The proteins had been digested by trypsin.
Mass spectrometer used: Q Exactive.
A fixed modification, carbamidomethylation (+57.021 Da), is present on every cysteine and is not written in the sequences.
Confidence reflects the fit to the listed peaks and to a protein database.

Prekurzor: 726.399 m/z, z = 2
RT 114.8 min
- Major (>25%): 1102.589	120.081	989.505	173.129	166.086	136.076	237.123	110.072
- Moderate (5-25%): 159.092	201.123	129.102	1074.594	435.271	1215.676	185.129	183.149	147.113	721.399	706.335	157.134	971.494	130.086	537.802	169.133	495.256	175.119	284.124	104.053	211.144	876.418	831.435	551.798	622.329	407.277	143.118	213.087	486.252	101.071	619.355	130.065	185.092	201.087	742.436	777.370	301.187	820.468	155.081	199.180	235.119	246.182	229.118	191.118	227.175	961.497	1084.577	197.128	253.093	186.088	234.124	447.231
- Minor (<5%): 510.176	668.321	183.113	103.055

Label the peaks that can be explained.
110.07 [immonium H], 120.08 [immonium F], 157.13 [internal LA-CO], 166.09 [y1], 185.09 [internal PS], 185.13 [internal LA], 199.18 [a2], 213.09 [internal PD], 227.18 [b2], 235.12 [internal HP], 237.12 [y2], 407.28 [a4], 435.27 [b4], 486.25 [b10-H2O++], 495.26 [b10++], 551.80 [b11++], 619.36 [b6], 831.44 [b8], 971.49 [b10-H2O], 989.51 [b10], 1074.59 [a11], 1084.58 [b11-H2O], 1102.59 [b11], 1215.68 [b12]

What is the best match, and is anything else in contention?
LLAHPSPDTGLLAF
Posterior probability: 0.99

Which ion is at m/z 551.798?
The peak at m/z 551.798 is assigned to b11++, which represents the first 11 residues (LLAHPSPDTGL), charge 2+.

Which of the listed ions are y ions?
y1 and y2.